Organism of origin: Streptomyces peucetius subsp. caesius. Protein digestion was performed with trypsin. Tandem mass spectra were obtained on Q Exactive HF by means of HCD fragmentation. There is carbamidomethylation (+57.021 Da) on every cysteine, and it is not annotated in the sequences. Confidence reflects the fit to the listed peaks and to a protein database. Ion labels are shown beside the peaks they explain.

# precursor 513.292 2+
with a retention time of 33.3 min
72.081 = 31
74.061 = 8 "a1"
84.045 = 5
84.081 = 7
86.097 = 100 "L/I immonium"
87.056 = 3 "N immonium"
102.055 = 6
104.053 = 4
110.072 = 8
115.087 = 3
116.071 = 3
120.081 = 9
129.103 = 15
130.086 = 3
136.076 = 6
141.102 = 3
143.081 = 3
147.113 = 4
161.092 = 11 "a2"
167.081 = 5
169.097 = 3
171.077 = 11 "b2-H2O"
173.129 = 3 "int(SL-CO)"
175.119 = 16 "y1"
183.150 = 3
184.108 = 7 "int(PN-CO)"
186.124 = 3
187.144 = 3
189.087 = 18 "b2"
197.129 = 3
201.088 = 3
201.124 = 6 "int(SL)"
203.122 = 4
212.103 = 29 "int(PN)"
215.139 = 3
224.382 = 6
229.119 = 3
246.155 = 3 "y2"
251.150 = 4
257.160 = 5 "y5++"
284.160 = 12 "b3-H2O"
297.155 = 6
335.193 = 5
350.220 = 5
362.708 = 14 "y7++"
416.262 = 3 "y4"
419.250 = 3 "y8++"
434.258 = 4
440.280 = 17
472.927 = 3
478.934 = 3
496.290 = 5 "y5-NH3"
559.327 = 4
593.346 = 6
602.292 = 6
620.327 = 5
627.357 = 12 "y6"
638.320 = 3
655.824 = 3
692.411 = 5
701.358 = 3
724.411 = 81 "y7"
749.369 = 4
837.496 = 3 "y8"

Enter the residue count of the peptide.
Peptide length = 10 residues.

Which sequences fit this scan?
TSLPNPGLAR
Conf.: confident

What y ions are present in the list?
y1, y2, y4, y5, y6, y7 and y8.

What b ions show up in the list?
b2.

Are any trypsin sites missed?
No missed sites.

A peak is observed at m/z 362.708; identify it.
At m/z 362.708 the ion is y7++, which denotes the last 7 residues (PNPGLAR), charge 2+.